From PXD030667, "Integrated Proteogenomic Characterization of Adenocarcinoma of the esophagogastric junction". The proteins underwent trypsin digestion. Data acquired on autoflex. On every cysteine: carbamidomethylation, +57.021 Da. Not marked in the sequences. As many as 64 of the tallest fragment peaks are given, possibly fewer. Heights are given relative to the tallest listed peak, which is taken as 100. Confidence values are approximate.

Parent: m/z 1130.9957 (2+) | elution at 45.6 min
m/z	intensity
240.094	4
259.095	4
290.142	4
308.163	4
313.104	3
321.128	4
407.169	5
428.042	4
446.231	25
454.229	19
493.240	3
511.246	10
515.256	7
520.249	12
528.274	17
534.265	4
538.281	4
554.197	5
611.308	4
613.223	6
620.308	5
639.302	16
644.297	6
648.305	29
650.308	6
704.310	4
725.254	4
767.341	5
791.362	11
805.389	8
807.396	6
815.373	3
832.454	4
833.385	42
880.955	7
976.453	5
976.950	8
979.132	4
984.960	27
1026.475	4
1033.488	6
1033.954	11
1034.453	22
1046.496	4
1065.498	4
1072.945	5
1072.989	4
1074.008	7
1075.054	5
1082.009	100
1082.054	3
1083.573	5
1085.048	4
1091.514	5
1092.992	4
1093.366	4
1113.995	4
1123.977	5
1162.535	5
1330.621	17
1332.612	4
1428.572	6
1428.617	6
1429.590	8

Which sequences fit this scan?
- GHPDLQGQPAEEIFES[Phospho]VGDR (0.99)

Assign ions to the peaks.
290.14 = y2, 407.17 = b4, 446.23 = y4, 454.23 = int(PDLQ), 511.25 = int(PDLQG), 515.26 = y5-H3PO4, 520.25 = b5, 613.22 = y5, 620.31 = a6, 639.30 = int(PDLQGQ), 644.30 = y6-H3PO4, 648.31 = b6, 725.25 = y6-NH3, 791.36 = y7-H3PO4, 805.39 = a8, 815.37 = b8-H2O, 833.39 = b8, 984.96 = y18-H3PO4++, 1033.49 = y9-H3PO4, 1033.95 = y18++, 1034.45 = y18++ isotope, 1082.01 = precursor-H3PO4++, 1162.54 = y10-H3PO4, 1330.62 = y12-H3PO4, 1428.62 = y12